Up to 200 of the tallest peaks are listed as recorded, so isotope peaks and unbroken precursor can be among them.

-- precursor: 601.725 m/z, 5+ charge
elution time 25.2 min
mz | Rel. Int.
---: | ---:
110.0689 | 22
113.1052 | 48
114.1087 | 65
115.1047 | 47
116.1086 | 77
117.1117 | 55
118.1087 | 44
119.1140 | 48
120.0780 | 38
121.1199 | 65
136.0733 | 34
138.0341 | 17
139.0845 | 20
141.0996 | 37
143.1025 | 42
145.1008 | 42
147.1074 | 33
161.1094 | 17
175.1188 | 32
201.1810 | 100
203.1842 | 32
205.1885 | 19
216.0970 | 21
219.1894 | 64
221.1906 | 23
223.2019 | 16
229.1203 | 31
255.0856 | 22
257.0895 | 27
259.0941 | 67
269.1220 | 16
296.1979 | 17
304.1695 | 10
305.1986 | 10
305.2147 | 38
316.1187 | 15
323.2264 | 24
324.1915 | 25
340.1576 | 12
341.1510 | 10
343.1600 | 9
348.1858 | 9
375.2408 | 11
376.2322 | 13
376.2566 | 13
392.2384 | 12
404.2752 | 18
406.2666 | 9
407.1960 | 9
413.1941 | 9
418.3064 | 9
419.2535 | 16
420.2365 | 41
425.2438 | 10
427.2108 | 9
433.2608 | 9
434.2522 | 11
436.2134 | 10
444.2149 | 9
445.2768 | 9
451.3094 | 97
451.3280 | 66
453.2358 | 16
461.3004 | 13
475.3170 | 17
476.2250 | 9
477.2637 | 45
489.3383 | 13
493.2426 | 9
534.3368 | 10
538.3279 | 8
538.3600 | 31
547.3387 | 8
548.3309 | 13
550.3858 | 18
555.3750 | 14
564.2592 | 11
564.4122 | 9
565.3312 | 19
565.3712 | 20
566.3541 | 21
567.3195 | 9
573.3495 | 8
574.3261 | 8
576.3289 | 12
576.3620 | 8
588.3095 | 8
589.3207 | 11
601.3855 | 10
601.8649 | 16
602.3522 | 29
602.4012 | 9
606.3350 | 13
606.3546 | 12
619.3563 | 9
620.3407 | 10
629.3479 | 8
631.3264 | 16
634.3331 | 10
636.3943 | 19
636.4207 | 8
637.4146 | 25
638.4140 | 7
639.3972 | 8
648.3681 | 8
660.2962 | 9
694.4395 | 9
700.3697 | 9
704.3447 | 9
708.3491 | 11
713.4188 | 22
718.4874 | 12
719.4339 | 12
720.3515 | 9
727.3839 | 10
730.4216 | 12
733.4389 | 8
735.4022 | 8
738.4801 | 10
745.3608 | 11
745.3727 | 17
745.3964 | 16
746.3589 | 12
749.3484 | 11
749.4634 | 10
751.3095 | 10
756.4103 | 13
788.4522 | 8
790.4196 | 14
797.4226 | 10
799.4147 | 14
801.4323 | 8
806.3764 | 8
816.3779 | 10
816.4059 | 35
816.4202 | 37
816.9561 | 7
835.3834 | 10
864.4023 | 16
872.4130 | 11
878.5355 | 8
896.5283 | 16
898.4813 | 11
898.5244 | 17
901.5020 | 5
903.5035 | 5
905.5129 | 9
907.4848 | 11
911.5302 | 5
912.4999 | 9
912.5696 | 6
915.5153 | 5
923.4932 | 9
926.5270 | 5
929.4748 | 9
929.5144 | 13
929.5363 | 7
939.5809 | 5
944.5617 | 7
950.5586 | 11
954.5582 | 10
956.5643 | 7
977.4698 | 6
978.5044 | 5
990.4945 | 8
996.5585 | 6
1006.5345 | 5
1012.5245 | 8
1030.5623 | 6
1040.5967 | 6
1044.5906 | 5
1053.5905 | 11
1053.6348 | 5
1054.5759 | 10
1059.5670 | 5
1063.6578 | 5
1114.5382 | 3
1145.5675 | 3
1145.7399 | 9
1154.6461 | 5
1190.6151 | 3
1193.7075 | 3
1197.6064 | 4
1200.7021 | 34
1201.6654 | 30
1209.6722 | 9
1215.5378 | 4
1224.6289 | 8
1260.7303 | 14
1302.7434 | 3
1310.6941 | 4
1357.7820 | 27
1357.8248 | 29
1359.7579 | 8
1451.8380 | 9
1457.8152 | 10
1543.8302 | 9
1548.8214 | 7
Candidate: [iTRAQ8plex]-N[Deamidated]GPGNALTNLDSSTPDK[iTRAQ8plex]FDK[iTRAQ8plex]
ID confidence: 98%
Next best: nothing close
Elemental formula: C109[13C]21H210N33[15N]3O44 | Explained intensity: 26% | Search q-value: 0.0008 | Organism: Arachis hypogaea | Neutral mass: 3003.589 Da | Residues the ladder does not order: P3-G4, T8-D11, S12-T14
Annotated peaks: 113.1052 reporter, 114.1087 reporter, 115.1047 reporter, 116.1086 reporter, 117.1117 reporter, 118.1087 reporter, 119.1140 reporter, 121.1199 reporter, 392.2384 a1, 420.2365 b1, 451.3094 y1, 477.2637 b2, 548.3309 y2-H2O, 566.3541 y2, 573.3495 y4 2+, 631.3264 b4, 713.4188 y3, 745.3727 b5, 816.4202 b6, 816.9561 y9 2+, 901.5020 a7, 929.5144 b7, 1012.5245 b8-H2O, 1260.7303 y5, 1357.7820 y6

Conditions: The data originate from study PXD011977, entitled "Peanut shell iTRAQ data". Biological source: Arachis hypogaea. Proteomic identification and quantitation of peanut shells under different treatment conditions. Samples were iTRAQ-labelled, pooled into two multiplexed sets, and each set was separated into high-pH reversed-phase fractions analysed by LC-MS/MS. The sample: run type: fraction series; material: shell; extract: high-pH reversed-phase peptide fraction; itraq channels: mixed treatment conditions. Enzyme used for proteolysis: trypsin. Instrument used: TripleTOF 5600.